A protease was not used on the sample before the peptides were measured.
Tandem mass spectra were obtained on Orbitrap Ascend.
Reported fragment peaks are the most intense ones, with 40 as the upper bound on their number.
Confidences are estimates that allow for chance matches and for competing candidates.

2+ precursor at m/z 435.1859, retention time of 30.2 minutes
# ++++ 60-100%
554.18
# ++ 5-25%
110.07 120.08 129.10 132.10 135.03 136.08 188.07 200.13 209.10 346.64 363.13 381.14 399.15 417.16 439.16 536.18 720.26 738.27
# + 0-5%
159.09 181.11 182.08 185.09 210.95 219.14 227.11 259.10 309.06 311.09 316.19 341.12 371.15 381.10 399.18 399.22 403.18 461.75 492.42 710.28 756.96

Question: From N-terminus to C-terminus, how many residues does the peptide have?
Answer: Peptide length = 8 residues.

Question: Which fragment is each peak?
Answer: 132.10 (y(1)+ +L); 219.14 (y(2)+ +S); 316.19 (y(3)+ +P); 209.10 (b(2)+ +HA); 439.16 (b(4)+ +DD); 554.18 (b(5)+ +D); 738.27 (b(7)+ +PS); 536.18 (b(5)-H2O+); 720.26 (b(7)-H2O+); 181.11 (a(2)+); 710.28 (a(7)+); 185.09 (int PS); 110.07 (H immonium)

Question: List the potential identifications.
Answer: HADDDPSL
Est. probability: 99%